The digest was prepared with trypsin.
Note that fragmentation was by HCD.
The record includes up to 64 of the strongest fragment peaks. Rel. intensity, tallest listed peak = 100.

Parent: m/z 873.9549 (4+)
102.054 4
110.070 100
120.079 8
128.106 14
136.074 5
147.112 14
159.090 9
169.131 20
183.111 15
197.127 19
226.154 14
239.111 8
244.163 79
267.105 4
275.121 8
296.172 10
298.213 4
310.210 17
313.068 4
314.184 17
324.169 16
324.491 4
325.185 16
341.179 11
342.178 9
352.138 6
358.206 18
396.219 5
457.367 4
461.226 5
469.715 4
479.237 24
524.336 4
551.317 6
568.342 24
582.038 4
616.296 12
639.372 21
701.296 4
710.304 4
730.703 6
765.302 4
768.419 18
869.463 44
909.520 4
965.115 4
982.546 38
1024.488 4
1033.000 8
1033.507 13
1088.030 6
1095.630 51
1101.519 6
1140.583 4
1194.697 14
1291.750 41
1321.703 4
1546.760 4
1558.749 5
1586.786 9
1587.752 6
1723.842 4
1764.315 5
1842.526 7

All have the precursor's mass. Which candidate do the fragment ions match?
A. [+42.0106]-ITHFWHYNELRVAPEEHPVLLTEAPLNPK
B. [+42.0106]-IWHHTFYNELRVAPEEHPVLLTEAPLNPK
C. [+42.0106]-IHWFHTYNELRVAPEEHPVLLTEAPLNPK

Answer: B
Matching the b and y ions to the spectrum gives 13 for A, 16 for B and 14 for C.

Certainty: 99%
Matched peaks: imm. H 110.070, y2 244.163, y10 1095.630, y8 869.463, y12 1291.750, y9 982.546, y5 568.342, b3 479.237, y6 639.372, internal-PV-28 169.131, internal-PV 197.127, y3 358.206, y7 768.419, internal-PVL 310.210, a2 314.184, b2-18 324.169, internal-PLN 325.185, a1 128.106, y1 147.112, y11 1194.697, y2-18 226.154, b16^2 iso1 1033.507, b4 616.296, y3-17 341.179, imm. W 159.090, b2 342.178, internal-HH 275.121, imm. F 120.079, b16^2 1033.000, internal-HT 239.111, b17^2 1101.519, y5-17 551.317, b3-18 461.226, internal-APLN 396.219, imm. Y 136.074, b16-17^2 1024.488, internal-EH 267.105, imm. E 102.054, internal-PVLLT 524.336